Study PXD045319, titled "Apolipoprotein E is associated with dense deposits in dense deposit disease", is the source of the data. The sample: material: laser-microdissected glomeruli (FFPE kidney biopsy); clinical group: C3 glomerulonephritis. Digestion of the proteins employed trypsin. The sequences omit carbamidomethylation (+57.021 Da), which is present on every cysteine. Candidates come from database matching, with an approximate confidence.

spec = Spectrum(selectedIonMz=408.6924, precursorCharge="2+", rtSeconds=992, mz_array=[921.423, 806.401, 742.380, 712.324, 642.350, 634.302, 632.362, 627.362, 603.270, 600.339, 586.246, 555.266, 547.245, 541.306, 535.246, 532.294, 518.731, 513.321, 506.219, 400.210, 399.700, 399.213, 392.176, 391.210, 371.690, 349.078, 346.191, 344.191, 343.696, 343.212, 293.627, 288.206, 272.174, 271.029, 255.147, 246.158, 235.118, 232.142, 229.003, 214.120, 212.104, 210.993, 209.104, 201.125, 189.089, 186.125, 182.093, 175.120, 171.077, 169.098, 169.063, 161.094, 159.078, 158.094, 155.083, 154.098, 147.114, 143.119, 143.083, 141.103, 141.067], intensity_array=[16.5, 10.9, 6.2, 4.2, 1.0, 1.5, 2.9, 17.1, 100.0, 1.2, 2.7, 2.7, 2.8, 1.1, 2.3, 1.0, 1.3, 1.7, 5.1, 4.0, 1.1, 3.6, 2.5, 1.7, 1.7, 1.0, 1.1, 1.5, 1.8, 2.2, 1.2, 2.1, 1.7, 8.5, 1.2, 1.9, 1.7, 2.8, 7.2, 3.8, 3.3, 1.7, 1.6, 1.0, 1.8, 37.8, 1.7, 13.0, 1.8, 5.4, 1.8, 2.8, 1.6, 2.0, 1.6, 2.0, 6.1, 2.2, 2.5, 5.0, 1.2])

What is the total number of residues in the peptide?
Peptide length = 7 residues.

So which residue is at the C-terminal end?
R, that is, arginine.

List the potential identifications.
1) NVPNCGR: secure

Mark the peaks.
{"y1-17": 158.094, "y1": 175.120, "a2": 186.125, "int. PN": 212.104, "b2": 214.120, "y2": 232.142, "y5-17^2": 293.627, "y3": 392.176, "y4": 506.219, "y5-17": 586.246, "y5": 603.270}

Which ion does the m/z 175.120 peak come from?
That's y1 at m/z 175.120, in other words the last residue (R), charge 1+.

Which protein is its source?
Fibulin-1 (FBLN1, P23142), residues 337 to 343.

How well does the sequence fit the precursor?
The theoretical value, m/z 408.6927, yields a relative error of -0.7 ppm.